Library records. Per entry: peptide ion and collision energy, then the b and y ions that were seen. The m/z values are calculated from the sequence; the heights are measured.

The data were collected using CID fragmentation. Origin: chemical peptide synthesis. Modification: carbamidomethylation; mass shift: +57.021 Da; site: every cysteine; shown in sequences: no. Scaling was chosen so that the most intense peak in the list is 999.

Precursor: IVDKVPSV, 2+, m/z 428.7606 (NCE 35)
205.118 10 y2
213.160 340 b2
228.644 20 b4²⁺
302.171 120 y3
328.187 20 b3
370.221 40 b7²⁺
372.219 20 y7²⁺
401.239 20 y4
456.282 20 b4
529.334 30 y5
555.350 100 b5
644.361 999 y6
652.403 10 b6
739.435 50 b7
743.430 80 y7

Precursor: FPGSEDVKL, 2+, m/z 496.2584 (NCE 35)
245.128 80 b2
260.197 100 y2
302.150 20 b3
359.265 549 y3
374.198 10 y7²⁺
389.182 20 b4
422.724 999 y8²⁺
430.711 60 b8²⁺
474.292 50 y4
518.225 20 b5
603.335 30 y5
633.251 659 b6
690.367 30 y6
732.320 260 b7
747.388 370 y7
844.441 110 y8
860.415 130 b8

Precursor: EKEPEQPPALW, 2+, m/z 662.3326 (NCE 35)
205.097 70 y1
318.181 80 y2
387.187 60 b3
486.271 30 y4
503.746 60 b9²⁺
560.288 220 b10²⁺
583.324 999 y5
597.811 20 y10²⁺
613.283 40 b5
711.382 50 y6
741.341 290 b6
937.478 90 y8
1006.484 60 b9
1066.520 100 y9
1119.568 150 b10

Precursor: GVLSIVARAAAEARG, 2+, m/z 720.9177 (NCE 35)
270.181 20 b3
303.178 480 y3
357.213 70 b4
398.756 20 b8²⁺
401.220 20 y8²⁺
432.220 30 y4
436.738 10 y9²⁺
470.297 80 b5
486.273 40 y10²⁺
503.257 70 y5
505.311 10 b11²⁺
542.815 40 y11²⁺
569.366 40 b6
569.833 50 b12²⁺
574.294 170 y6
586.331 40 y12²⁺
605.351 50 b13²⁺
640.403 70 b7
642.873 70 y13²⁺
645.331 929 y7
683.402 370 b14²⁺
692.407 310 y14²⁺
796.504 160 b8
801.433 30 y8
867.541 90 b9
872.470 30 y9
938.578 120 b10
971.538 30 y10
1009.615 110 b11
1084.622 30 y11
1138.658 999 b12
1209.695 60 b13

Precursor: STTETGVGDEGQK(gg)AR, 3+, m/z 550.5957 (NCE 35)
175.119 10 y1
189.087 50 b2
246.156 20 y2
290.135 20 b3
337.191 60 y5²⁺
401.712 100 y6²⁺
419.177 20 b4
459.225 100 y7²⁺
488.294 250 y3
520.225 50 b5
537.270 30 y9²⁺
565.781 190 y10²⁺
577.246 10 b6
616.353 210 y4
673.374 90 y5
676.315 40 b7
680.826 200 y12²⁺
702.815 10 b13²⁺
731.350 999 y13²⁺
733.336 30 b8
738.334 20 b14²⁺
781.874 10 y14²⁺
802.417 20 y6
848.363 10 b9
917.444 10 y7
974.465 10 y8

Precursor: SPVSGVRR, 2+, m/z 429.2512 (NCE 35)
175.119 999 y1
185.092 371 b2
244.159 115 y4²⁺
284.160 282 b3
287.675 282 y5²⁺
331.220 128 y2
337.209 307 y6²⁺
342.195 90 b7²⁺
371.193 205 b4
385.735 794 y7²⁺
487.310 448 y4
527.282 77 b6
574.342 948 y5
673.410 192 y6
683.383 781 b7

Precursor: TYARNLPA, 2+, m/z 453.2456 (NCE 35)
187.108 649 y2
265.118 150 b2
300.192 20 y3
336.155 70 b3
360.195 60 b6²⁺
402.722 20 y7²⁺
408.722 320 b7²⁺
492.257 10 b4
570.336 30 y5
606.299 20 b5
641.373 490 y6
719.383 999 b6

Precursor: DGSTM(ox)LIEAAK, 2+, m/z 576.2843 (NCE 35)
173.056 30 b2
218.150 160 y2
260.088 170 b3
266.160 10 y5²⁺
289.187 210 y3
322.703 60 y6²⁺
361.135 40 b4
396.220 60 y7²⁺
418.230 999 y4
446.744 410 y8²⁺
490.260 649 y9²⁺
508.171 220 b5
518.771 629 y10²⁺
531.314 769 y5
621.255 120 b6
644.398 629 y6
734.339 559 b7
791.433 350 y7
863.382 120 b8
892.481 390 y8
934.419 100 b9
979.513 70 y9
1005.456 420 b10
1036.534 30 y10

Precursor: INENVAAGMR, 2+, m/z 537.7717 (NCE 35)
175.119 40 y1
228.134 170 b2
306.159 40 y2
357.177 110 b3
363.181 370 y3
424.208 10 y8²⁺
434.218 320 y4
471.220 80 b4
481.230 140 y9²⁺
505.255 999 y5
570.288 310 b5
604.324 180 y6
641.325 110 b6
712.362 120 b7
718.366 330 y7
769.384 20 b8
847.409 659 y8
900.424 70 b9
961.452 90 y9

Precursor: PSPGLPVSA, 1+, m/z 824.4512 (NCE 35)
339.166 20 b4
373.208 200 y4
452.250 230 b5
549.303 20 b6
640.366 999 y7
648.372 90 b7
727.398 50 y8
735.404 100 b8